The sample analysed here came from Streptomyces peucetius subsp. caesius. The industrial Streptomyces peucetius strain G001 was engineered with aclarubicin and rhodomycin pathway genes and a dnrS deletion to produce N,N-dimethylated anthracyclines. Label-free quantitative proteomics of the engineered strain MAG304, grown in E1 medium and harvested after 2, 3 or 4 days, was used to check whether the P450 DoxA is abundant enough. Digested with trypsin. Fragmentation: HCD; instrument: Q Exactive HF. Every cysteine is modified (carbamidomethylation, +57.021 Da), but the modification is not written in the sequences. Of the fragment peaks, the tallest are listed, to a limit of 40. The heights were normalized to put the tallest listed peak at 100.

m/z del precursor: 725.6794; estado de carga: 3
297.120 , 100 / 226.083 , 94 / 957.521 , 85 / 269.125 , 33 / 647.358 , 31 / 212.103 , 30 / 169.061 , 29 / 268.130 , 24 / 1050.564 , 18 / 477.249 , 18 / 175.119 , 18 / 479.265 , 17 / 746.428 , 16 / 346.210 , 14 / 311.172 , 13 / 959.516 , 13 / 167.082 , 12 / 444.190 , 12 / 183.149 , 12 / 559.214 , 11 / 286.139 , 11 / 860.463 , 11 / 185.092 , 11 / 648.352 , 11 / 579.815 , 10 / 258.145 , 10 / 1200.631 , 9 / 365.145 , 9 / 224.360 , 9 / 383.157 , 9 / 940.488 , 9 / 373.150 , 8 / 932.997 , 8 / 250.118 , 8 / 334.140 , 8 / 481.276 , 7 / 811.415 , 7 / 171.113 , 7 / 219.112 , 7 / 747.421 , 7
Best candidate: AN[-17.0265]GAFDPSTMGSVPNVGLMAQK (confidence 0.75); alternatively something else (confidence 0.25)
Measured neutral mass: 2174.016 Da
Fragment ions: b4 (297.120), b3 (226.083), y9 (957.521), a4 (269.125), y6 (647.358), int(PN) (212.103), b2 (169.061), int(PST-H2O) (268.130), y4 (477.249), y9++ (479.265), y7 (746.428), y3 (346.210), int(VPN) (311.172), int(PS-H2O) (167.082), b5 (444.190), b6 (559.214), int(PST) (286.139), y8 (860.463), int(PS) (185.092), y2-NH3 (258.145), y12 (1200.631), y9-NH3 (940.488), int(N[-17.0265]GAF) (373.150), int(AFD) (334.140), int(PNVGL) (481.276), int(GL) (171.113), int(AF) (219.112)